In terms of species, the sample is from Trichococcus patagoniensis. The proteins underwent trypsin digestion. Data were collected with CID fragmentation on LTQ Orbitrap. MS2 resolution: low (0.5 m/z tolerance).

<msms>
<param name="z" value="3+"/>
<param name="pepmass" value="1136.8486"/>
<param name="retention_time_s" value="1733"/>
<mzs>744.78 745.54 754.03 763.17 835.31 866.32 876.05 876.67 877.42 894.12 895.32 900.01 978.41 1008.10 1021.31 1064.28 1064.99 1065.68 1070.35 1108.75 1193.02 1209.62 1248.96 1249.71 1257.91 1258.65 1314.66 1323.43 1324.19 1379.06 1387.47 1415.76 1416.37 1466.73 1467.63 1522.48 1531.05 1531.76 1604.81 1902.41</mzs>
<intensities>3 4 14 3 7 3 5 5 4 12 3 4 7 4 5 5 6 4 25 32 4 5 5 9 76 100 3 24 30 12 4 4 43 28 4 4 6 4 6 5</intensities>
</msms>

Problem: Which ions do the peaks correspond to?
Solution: 1065.68 = y9+, 754.03 = y13++, 900.01 = y15++ +EY, 1008.10 = y17++ +SE, 1064.99 = y18++ +N, 1209.62 = y21++ +SDS, 1257.91 = y22++ +P, 1323.43 = y23++ +M, 1387.47 = y24++ +Q, 1416.37 = y25++ +G, 1466.73 = y26++ +T, 978.41 = y26+++, 1531.05 = y27++ +E, 1021.31 = y27+++, 1604.81 = y28++ +F, 1070.35 = y28+++, 763.17 = b7+, 894.12 = b8+ +M, 1314.66 = y23-H2O++, 1108.75 = y19++ or b20++, 1379.06 = y24-NH3++ or y24-H2O++

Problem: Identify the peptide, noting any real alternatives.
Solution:
1) SLFETGQMPSDSNSEEYPSEKAQSFEEAKR - confident

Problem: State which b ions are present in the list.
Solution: b7 and b8.

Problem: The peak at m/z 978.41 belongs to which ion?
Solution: The signal at m/z 978.41 is annotated y26+++: the last 26 residues (TGQMPSDSNSEEYPSEKAQSFEEAKR), charge 3+.